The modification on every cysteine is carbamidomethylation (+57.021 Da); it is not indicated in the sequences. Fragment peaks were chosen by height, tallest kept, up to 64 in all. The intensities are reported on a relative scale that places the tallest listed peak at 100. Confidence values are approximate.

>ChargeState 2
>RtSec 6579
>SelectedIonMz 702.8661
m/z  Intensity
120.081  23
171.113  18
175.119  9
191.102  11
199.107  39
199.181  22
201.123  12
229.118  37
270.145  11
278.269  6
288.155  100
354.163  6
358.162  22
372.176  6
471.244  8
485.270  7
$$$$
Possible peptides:
1) VEELIDFVTAPTA 90%
PTMs: none | Chemical formula: C64H101N13O22 | Calculated mass: 1403.7184 Da | Precursor error: -0.5 ppm | Precursor neutral mass: 1403.718 Da | Order taken from the database: V1-E2, I5-A10, T12-A13
Identified fragments:
Imm-F 120.081
int(PT-CO) 171.113
y2 191.102
int(PT) 199.107
a2 201.123
b2 229.118
y3-H2O 270.145
y3 288.155
int(EEL-H2O) 354.163
b3 358.162
int(EEL) 372.176
b4 471.244

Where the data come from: Origin (species): Microbacterium sp. The sample: strain: HG3. The peptides result from digestion with trypsin. Run on Q Exactive HF.